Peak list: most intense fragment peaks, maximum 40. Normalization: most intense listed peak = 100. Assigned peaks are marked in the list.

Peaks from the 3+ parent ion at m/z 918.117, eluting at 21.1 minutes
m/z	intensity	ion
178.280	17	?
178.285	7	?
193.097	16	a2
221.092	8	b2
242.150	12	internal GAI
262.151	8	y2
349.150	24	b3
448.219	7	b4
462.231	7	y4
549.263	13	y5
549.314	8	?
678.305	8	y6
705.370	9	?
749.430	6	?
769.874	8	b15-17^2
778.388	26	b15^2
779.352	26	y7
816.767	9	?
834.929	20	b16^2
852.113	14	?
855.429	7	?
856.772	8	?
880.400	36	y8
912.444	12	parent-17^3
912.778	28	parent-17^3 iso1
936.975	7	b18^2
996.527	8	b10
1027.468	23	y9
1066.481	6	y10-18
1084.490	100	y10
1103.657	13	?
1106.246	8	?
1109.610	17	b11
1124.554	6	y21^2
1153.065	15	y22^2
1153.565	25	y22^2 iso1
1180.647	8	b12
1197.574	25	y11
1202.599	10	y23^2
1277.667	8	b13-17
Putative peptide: GYQVGGAIHIIANNM[+15.9949]IGFTTESAESR
Posterior probability: 0.99
Modifications: oxidation on M15
Molecular formula: C118H186N34O40S
Theoretical neutral mass: 2751.3286 Da
Explained intensity: 83%
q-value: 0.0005
Protein's organism: Bacillus subtilis
Residues whose order the peaks leave open: G1-Y2, G6-I10, N13-M15, A23-E24, S25-R26

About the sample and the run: Material from Bacillus subtilis subsp. subtilis str. 168 was analysed. Sample details: strain: 168; material: cells, soluble proteome; treatment: in-cell crosslinking with DSSO; extract: crosslinked peptides enriched by cation exchange and size exclusion chromatography. Digestion: trypsin. Acquired on Orbitrap Fusion Lumos.